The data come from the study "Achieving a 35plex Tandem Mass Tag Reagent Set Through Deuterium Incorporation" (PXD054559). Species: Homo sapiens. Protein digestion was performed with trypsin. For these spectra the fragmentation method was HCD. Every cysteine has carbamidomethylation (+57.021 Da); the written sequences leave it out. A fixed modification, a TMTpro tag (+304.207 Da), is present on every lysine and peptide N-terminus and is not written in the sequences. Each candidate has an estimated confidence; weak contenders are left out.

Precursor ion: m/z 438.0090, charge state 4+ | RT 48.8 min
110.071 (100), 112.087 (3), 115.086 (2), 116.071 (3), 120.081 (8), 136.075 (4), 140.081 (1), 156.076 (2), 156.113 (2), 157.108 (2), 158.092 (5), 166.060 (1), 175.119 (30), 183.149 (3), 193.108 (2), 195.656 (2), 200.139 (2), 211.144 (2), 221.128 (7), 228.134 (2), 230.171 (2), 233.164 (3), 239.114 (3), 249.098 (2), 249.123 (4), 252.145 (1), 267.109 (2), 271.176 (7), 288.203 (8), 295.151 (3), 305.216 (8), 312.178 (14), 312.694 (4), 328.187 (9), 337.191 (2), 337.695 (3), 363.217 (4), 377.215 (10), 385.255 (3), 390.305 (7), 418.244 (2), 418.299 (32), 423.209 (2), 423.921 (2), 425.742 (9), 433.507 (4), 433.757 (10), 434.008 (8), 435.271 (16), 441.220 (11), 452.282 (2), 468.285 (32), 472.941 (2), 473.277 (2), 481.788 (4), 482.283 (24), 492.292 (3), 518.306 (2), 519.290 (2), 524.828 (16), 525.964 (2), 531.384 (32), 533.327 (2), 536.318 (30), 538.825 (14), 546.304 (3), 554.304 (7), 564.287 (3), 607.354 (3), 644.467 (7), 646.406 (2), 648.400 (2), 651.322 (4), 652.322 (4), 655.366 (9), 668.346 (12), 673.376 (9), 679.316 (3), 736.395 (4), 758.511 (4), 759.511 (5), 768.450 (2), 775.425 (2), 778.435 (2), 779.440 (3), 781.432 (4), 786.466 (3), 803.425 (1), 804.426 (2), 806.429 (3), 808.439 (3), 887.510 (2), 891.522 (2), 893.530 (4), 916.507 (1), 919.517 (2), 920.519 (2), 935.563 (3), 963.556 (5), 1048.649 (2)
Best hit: YREPLIHTFLR
Chance of being right: 99%
Elemental formula: C76[13C]7H130N20[15N]2O19 | Calculated monoisotopic mass: 1748.0058 Da | Precursor error: +0.6 ppm | Bonds covered: 9 of 10 | Protein: Transport and Golgi organization protein 6 homolog (TANGO6, Q9C0B7) | Protein's organism: Homo sapiens | Precursor neutral mass: 1748.007 Da | Order not shown by the fragments: Y1-R2
Explained peaks: 110.071 (imm. H), 112.087 (imm. R-NH3), 120.081 (imm. F), 136.075 (imm. Y), 157.108 (y1-H2O), 158.092 (y1-NH3), 175.119 (y1), 183.149 (internal PL-CO), 211.144 (internal PL), 221.128 (internal TF-CO), 239.114 (internal HT), 249.123 (internal TF), 271.176 (y2-NH3), 288.203 (y2), 305.216 (tag ion), 312.694 (b2(2+)), 328.187 (y5-H2O(2+)), 337.191 (y5(2+)), 377.215 (b3(2+)), 418.244 (y3-NH3), 425.742 (b4(2+)), 433.507 (prec-H2O(4+)), 433.757 (prec-NH3(4+)), 434.008 (prec-NH3(4+) iso1), 435.271 (y3), 473.277 (b5-H2O(2+)), 482.283 (b5(2+)), 518.306 (y4-H2O), 519.290 (y4-NH3), 536.318 (y4), 538.825 (b6(2+)), 607.354 (b7(2+)), 655.366 (y5-H2O), 673.376 (y5), 736.395 (b3-NH3), 768.450 (y6-H2O), 779.440 (b10-NH3(2+)), 786.466 (y6), 935.563 (a5), 963.556 (b5)
Looks chimeric with: ILLNIEHR/3 at m/z 437.94, with 312.178 (y2), 441.220 (y3), 531.384 (b2), 554.304 (y4), 644.467 (b3), 668.346 (y5), 758.511 (b4), 781.432 (y6)